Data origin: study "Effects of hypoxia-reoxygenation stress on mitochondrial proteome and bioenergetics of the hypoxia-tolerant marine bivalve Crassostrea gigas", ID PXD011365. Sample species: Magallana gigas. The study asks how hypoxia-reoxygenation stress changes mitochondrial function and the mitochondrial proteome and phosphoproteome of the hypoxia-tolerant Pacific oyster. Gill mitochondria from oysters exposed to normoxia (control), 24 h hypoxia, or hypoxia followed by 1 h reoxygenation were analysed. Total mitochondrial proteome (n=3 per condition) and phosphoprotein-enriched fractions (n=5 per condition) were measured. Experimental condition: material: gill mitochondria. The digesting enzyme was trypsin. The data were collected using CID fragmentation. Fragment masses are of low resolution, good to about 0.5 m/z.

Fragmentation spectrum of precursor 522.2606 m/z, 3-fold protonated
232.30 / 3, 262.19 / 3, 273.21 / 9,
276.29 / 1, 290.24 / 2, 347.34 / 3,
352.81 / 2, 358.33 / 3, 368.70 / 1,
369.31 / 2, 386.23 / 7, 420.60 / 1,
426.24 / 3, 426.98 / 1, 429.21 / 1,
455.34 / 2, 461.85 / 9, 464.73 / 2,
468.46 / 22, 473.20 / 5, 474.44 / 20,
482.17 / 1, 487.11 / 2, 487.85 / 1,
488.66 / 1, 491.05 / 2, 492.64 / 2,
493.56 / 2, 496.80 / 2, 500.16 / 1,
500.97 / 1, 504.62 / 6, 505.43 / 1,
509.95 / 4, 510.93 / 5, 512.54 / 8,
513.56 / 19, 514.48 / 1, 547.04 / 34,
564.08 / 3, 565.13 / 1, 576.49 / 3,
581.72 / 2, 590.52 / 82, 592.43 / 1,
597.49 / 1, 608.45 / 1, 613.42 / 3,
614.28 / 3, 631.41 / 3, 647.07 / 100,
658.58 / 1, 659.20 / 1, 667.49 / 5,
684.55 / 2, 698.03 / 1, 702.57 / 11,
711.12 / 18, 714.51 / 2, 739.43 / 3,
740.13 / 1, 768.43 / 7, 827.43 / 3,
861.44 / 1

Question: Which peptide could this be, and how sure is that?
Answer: SGQISGLAFKDNDGR
Match confidence: 0.99

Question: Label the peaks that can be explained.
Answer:
y2 232.30
b3 273.21
y3 347.34
y6++ 352.81
b4-NH3 369.31
b4 386.23
y8++ 461.85
y13-H2O+++ 468.46
b5 473.20
y13+++ 474.44
y10++ 547.04
y5 576.49
y11++ 590.52
y12++ 647.07
b13++ 667.49
y13++ 711.12
y14++ 739.43